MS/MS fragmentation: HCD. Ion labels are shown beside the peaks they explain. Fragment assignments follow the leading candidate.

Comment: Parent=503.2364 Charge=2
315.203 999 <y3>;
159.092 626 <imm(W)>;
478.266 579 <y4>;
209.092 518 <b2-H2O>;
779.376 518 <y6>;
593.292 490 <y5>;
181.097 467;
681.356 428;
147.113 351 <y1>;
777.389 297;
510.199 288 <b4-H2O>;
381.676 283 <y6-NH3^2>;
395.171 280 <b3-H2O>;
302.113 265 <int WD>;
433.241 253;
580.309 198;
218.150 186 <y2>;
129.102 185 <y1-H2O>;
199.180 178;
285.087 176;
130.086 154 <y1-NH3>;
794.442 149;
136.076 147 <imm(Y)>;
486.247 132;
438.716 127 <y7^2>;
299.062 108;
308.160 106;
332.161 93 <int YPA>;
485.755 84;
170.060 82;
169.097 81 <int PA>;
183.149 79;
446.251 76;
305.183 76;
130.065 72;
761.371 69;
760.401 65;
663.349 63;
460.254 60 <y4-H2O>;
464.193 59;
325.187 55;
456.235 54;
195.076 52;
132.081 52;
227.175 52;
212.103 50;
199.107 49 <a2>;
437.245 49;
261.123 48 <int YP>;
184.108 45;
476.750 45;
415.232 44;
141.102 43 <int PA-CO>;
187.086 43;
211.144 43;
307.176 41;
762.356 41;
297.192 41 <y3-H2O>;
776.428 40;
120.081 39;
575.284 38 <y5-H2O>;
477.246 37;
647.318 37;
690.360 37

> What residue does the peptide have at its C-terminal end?
It is lysine (K).

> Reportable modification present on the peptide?
The answer is no.

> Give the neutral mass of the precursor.
First m/z − 1.00728, then × 2: 1004.458 Da.

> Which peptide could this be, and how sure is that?
EPWDYPAK 99%

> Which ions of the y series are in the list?
y1, y2, y3, y4, y5, y6 and y7.

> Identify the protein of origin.
Small ribosomal subunit protein mS34 (MRPS34, P82930), residues 199 to 206.

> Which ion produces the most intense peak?
m/z 315.203 is y3: the last 3 residues (PAK), charge 1+.